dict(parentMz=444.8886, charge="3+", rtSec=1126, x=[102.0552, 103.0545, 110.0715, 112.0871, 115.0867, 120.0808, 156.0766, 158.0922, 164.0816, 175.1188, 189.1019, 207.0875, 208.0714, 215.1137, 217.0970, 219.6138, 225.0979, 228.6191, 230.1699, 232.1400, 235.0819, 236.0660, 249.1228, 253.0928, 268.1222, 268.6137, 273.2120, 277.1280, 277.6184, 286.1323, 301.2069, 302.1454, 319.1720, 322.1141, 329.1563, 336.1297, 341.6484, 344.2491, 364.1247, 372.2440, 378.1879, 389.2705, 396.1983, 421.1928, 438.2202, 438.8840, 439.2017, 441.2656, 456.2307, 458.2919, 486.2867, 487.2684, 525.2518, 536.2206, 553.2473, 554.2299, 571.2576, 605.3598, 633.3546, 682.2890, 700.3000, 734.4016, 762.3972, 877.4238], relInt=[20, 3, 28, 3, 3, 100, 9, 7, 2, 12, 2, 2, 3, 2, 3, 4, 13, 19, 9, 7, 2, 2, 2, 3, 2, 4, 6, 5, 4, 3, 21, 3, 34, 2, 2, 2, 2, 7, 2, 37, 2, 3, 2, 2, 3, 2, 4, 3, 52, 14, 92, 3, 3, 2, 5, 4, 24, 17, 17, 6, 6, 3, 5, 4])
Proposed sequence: [+229.1629]-AANFEN[+0.9840]HSGR
Confidence: 99%
Mods: a TMT 6/10/11-plex tag on the N-terminus and deamidation on N6 | Elemental formula: C53[13C]4H86N17[15N]O19 | Calculated mass: 1331.6421 Da | Precursor error: +1.4 ppm | Matched intensity: 90% | Bonds covered: 9 of 9 | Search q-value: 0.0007
Explained peaks:
m/z 175.1188: y1
m/z 232.1400: y2
m/z 319.1720: y3
m/z 456.2307: y4
m/z 228.6191: y4^2
m/z 571.2576: y5
m/z 286.1323: y5^2
m/z 700.3000: y6
m/z 301.2069: b1
m/z 372.2440: b2
m/z 486.2867: b3
m/z 633.3546: b4
m/z 762.3972: b5
m/z 877.4238: b6
m/z 158.0922: y1-NH3
m/z 215.1137: y2-NH3
m/z 302.1454: y3-NH3
m/z 438.2202: y4-H2O
m/z 439.2017: y4-NH3
m/z 219.6138: y4-H2O^2
m/z 553.2473: y5-H2O
m/z 554.2299: y5-NH3
m/z 277.1280: y5-H2O^2
m/z 277.6184: y5-NH3^2
m/z 682.2890: y6-H2O
m/z 341.6484: y6-H2O^2
m/z 273.2120: a1
m/z 344.2491: a2
m/z 458.2919: a3
m/z 605.3598: a4
m/z 734.4016: a5
m/z 438.8840: precursor-H2O^3
m/z 207.0875: int(HS-H2O)
m/z 225.0979: int(HS)
m/z 253.0928: int(N[+0.9840]H)
m/z 102.0552: imm. E
m/z 110.0715: imm. H
m/z 112.0871: imm. R-NH3
m/z 120.0808: imm. F
m/z 230.1699: cleaved tag

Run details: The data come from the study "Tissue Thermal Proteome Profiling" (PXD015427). Species of origin: Rattus norvegicus. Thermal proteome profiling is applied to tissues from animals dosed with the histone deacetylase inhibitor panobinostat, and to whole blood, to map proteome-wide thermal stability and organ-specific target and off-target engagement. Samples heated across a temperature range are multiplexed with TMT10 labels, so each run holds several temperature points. Proteins were digested with trypsin. Mass spectrometer Q Exactive, fragmentation HCD.